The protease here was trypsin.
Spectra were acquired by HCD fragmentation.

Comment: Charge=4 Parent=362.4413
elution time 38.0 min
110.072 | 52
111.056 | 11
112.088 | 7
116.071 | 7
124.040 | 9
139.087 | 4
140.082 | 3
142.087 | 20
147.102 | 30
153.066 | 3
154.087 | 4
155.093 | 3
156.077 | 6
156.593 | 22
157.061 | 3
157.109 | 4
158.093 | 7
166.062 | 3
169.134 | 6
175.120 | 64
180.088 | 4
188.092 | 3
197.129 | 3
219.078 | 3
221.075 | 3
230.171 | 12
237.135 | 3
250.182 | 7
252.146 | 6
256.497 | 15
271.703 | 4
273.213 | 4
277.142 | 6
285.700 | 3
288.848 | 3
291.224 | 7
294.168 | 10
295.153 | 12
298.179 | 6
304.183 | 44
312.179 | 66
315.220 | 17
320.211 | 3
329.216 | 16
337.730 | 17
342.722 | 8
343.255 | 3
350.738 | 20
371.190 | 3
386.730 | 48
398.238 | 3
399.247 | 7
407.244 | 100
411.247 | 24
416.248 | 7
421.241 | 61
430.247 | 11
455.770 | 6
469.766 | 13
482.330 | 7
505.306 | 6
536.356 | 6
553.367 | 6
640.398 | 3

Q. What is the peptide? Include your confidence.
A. [TMT6plex]-LRASDS[Phospho]PVHR
Probability correct: 99%
Other candidates: none

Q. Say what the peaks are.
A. {"110.072": "immonium H", "112.088": "immonium R-17", "156.593": "y2^2", "157.109": "y1-18", "158.093": "y1-17", "169.134": "int. PV-28", "175.120": "y1", "197.129": "int. PV", "230.171": "whole tag", "237.135": "int. VH", "250.182": "b2^2", "285.700": "b3^2", "294.168": "y2-18", "295.153": "y2-17", "312.179": "y2", "320.211": "b4-18^2", "329.216": "b4^2", "343.255": "b1", "386.730": "b5^2", "411.247": "y3", "421.241": "b6-98^2", "469.766": "b7-98^2", "482.330": "b2-17", "553.367": "b3-17", "640.398": "b4-17"}

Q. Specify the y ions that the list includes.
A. y1, y2 and y3.

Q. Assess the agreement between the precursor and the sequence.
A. Compared with the calculated m/z (362.4409), the error amounts to +1.2 ppm.